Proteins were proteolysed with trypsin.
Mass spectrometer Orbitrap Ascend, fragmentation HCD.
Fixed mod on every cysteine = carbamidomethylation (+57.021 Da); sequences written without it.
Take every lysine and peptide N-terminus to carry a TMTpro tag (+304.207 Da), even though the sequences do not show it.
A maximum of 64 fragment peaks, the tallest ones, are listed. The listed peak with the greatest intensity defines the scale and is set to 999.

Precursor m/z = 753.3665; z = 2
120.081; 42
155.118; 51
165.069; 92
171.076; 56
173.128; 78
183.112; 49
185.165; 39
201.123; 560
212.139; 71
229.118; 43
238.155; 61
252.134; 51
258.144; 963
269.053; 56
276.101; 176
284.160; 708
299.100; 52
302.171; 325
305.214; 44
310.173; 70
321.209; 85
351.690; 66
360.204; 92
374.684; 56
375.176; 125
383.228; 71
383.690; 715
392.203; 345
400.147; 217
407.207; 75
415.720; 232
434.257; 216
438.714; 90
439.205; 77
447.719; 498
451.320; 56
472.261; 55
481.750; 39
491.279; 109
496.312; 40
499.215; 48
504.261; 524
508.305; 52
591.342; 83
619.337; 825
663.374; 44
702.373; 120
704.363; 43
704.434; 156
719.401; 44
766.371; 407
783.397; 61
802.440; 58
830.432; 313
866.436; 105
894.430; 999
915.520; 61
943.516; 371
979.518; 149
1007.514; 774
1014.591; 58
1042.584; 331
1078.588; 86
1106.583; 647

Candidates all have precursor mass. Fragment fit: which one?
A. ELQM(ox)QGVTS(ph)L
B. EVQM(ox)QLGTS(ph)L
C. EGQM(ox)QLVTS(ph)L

Candidate C, EGQM(ox)QLVTS(ph)L. Per candidate, the matched b and y ions number 6 for A, 4 for B and 10 for C.

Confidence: 99%
Peak identities:
- y2-H3PO4, 201.123
- internal TS(ph), 269.053
- internal QM(ox), 276.101
- y2, 299.100
- y3-H3PO4, 302.171
- intact tag, 305.214
- y3, 400.147
- b1, 434.257
- b2, 491.279
- y4, 499.215
- a3, 591.342
- b3, 619.337
- b4-CH4SO, 702.373
- b4, 766.371
- b5-CH4SO, 830.432
- a5, 866.436
- b5, 894.430
- b6-CH4SO, 943.516
- a6, 979.518
- b6, 1007.514
- b7-CH4SO, 1042.584
- a7, 1078.588
- b7, 1106.583